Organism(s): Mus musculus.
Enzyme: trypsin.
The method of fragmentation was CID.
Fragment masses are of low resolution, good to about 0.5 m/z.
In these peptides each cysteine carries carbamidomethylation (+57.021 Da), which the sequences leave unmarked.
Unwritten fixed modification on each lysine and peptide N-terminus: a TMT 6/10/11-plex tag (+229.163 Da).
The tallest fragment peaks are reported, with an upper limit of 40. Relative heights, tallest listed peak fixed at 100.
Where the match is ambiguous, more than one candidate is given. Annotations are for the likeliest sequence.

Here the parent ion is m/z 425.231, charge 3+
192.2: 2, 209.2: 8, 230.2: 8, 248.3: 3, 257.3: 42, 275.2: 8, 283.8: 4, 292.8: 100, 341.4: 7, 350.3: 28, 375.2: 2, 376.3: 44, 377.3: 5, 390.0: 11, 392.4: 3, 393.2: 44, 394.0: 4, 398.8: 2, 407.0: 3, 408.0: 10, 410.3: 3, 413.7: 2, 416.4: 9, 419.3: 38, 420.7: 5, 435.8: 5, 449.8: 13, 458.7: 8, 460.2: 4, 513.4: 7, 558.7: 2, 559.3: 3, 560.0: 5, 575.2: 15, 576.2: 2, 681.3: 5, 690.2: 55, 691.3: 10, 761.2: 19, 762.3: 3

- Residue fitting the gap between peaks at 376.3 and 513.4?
  Gap 137.1: histidine (H), residue mass 137.1.

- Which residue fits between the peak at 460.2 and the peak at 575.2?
  The gap is 115.0, which matches aspartate (D), residue mass 115.0.

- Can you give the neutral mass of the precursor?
  Multiplying (m/z − 1.00728) by 3 gives a neutral mass of 1272.671 Da.

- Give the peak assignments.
  y1	376.3
y2	513.4
y2²⁺	257.3
y3²⁺	292.8
y4²⁺	350.3
y5²⁺	408.0
b2	460.2
b3	575.2
b4	690.2
b5	761.2
b6²⁺	449.8
parent-H2O³⁺	419.3
y1 iso1	377.3
b3 iso1	576.2
b4 iso1	691.3
b5 iso1	762.3

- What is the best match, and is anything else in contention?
  1. TEDDAHK	firm

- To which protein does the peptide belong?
  RNA-binding protein 12 (Rbm12, Q8R4X3), residues 594 to 600 (not unique: other genes encoding it, 2).

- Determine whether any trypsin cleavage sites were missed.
  No.